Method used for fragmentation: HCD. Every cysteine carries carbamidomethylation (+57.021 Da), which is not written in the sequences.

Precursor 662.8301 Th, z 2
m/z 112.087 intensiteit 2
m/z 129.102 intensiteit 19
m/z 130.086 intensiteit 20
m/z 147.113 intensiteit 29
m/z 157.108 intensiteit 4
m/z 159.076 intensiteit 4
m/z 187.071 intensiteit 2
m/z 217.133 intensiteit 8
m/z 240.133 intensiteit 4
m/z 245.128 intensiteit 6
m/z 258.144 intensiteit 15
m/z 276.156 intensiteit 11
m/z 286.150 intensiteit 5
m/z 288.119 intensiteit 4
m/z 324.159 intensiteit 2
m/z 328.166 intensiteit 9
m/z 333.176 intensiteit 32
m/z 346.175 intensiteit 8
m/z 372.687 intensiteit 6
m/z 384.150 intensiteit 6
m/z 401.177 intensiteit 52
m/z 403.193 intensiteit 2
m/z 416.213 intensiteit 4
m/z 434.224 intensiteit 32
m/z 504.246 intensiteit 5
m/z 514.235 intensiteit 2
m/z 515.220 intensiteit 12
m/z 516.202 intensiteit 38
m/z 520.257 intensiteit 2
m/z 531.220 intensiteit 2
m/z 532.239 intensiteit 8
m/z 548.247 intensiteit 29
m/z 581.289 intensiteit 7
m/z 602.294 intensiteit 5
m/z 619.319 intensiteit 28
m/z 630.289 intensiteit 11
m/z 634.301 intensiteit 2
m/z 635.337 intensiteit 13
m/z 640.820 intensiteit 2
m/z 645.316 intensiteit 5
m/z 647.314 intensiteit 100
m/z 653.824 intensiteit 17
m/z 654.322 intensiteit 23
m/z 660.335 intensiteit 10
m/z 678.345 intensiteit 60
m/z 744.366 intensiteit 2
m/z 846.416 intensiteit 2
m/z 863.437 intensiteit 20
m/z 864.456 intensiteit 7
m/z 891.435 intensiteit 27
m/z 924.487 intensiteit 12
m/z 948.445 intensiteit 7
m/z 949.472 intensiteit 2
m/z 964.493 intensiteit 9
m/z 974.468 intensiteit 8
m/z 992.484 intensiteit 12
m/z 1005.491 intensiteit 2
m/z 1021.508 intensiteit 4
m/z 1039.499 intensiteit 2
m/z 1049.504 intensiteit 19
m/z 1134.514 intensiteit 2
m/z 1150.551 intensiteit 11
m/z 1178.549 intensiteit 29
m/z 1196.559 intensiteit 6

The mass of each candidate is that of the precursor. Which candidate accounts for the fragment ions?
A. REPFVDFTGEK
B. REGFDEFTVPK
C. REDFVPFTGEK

C, which is REDFVPFTGEK. b and y ions that find a matching peak: 14 for A, 5 for B and 20 for C.

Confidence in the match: very high
What each peak is: 647.314 (b5); 678.345 (y6); 401.177 (b3); 434.224 (y4); 333.176 (y3); 548.247 (b4); 147.113 (y1); 1178.549 (b10); 619.319 (a5); 891.435 (b7); 654.322 (p-NH3(2+)); 863.437 (a7); 130.086 (y1-NH3); 129.102 (y1-H2O); 1049.504 (b9); 653.824 (p-H2O(2+)); 258.144 (y2-H2O); 992.484 (b8); 924.487 (y8); 1150.551 (a10); 276.156 (y2); 630.289 (b5-NH3); 660.335 (y6-H2O); 328.166 (internal PFT-H2O); 964.493 (a8); 346.175 (internal PFT); 532.239 (internal PFTGE); 974.468 (b8-H2O); 217.133 (internal PF-CO); 581.289 (y5); 384.150 (b3-NH3); 245.128 (internal PF); 372.687 (b6(2+)); 286.150 (b2); 288.119 (internal TGE); 416.213 (y4-H2O); 1021.508 (a9); 159.076 (internal TG); 744.366 (b6); 1039.499 (y9); 531.220 (b4-NH3); 520.257 (y9(2+)); 112.087 (R-NH3 immonium); 187.071 (internal GE); 324.159 (b5(2+))